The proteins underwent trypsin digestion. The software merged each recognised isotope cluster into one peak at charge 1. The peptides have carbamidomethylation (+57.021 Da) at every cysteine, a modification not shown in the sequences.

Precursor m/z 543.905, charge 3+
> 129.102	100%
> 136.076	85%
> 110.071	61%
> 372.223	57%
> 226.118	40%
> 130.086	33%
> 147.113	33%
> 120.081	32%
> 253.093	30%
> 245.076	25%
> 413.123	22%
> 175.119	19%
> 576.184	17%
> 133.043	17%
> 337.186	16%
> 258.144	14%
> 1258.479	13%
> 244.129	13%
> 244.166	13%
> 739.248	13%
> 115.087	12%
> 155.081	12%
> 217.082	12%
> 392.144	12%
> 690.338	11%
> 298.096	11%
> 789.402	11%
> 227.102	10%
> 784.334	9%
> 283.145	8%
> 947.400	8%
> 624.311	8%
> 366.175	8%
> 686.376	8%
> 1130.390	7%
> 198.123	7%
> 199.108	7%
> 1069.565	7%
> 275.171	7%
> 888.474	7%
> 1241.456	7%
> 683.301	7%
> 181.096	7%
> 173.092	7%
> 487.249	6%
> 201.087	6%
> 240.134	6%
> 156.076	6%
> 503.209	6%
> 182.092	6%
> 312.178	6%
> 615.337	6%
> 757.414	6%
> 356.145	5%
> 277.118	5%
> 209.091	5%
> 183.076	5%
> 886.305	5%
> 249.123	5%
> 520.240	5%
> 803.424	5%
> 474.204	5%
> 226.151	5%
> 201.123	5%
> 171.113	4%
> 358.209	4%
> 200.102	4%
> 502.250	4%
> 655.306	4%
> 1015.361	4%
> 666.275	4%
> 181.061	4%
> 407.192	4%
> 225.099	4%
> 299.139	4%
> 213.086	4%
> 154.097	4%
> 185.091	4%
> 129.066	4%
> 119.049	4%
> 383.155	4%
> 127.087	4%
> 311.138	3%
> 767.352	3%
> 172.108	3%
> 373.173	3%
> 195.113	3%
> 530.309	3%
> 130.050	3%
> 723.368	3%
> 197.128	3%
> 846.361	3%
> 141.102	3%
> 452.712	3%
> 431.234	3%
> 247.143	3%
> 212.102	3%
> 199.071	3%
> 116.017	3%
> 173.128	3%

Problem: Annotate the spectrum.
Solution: 147.113 is y_1, 275.171 is y_2, 372.223 is y_3, 487.249 is y_4, 624.311 is y_5, 784.334 is y_6, 947.400 is y_7, 474.204 is y_7++, 244.129 is b_2, 373.173 is b_3, 520.240 is b_4, 683.301 is b_5, 846.361 is b_6, 1258.479 is b_9, 129.102 is y_1-H2O, 130.086 is y_1-NH3, 258.144 is y_2-NH3, 226.118 is b_2-H2O, 227.102 is b_2-NH3, 356.145 is b_3-NH3, 503.209 is b_4-NH3, 666.275 is b_5-NH3, 1241.456 is b_9-NH3, 655.306 is a_5, 185.091 is internal DP-CO, 213.086 is internal DP, 217.082 is internal DE-CO, 225.099 is internal HD-CO, 245.076 is internal DE, 249.123 is internal EF-CO, 253.093 is internal HD, 277.118 is internal EF, 283.145 is internal FY-CO, 298.096 is internal CH, 311.138 is internal FY, 392.144 is internal DEF, 413.123 is internal CHD, 576.184 is internal YCHD, 110.071 is Imm-H, 120.081 is Imm-F, 133.043 is Imm-C(cam), 136.076 is Imm-Y

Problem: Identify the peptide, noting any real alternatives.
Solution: KDEFYYCHDPQK (0.99)

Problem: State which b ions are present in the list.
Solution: b2, b3, b4, b5, b6 and b9.